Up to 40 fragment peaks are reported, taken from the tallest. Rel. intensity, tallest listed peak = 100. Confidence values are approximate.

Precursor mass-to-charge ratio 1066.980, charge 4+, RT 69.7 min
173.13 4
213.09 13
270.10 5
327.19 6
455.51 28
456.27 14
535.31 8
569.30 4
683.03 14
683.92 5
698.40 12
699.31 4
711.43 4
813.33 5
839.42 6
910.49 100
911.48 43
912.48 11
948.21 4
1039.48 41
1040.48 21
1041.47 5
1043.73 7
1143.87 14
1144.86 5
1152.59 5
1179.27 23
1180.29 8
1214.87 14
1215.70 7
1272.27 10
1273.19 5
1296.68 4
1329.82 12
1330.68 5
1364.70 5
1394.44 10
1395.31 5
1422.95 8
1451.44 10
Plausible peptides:
  SLPEHFQAEPYGLEDDTRSLAADDEGGPDLEPDYSTATR (confidence 99%)
PTMs: none
Molecular formula: C182H270N48O71
Monoisotopic mass: 4263.8992 Da
Bond coverage: 13 of 38
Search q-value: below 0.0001
Protein match: Splicing regulator ARVCF (Arvcf, P98203)
Species: Mus musculus
Neutral mass: 4263.891 Da
Residues whose order the peaks leave open: S1-Q7, A8-L20, P28-D29, L30-P32, S35-R39
Peak assignments: 535.31 is y_5 | 698.40 is y_6 | 813.33 is y_7 | 1152.59 is y_10 | 1364.70 is y_12 | 683.03 is y_12^2 | 839.42 is b_7 | 1143.87 is b_20^2 | 1179.27 is b_21^2 | 1214.87 is b_22^2 | 1272.27 is b_23^2 | 1329.82 is b_24^2 | 1394.44 is b_25^2 | 1422.95 is b_26^2 | 1451.44 is b_27^2 | 173.13 is a_2 | 270.10 is a_3 | 455.51 is b_8^2 or y_8^2 | 910.49 is y_8 or b_8 | 1039.48 is y_9 or b_9 | 699.31 is y_6 iso1

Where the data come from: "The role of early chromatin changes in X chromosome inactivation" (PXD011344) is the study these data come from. The sample originates from Mus musculus. The sample: strain: TX1072 female embryonic stem cell line or derived clone; material: embryonic stem cell nuclear extract; extract: anti-FLAG immunoprecipitation, on-bead digest. Digestion protease: trypsin. Data were collected with HCD fragmentation on Orbitrap Fusion. Expect fragment mass errors of up to 0.5 m/z.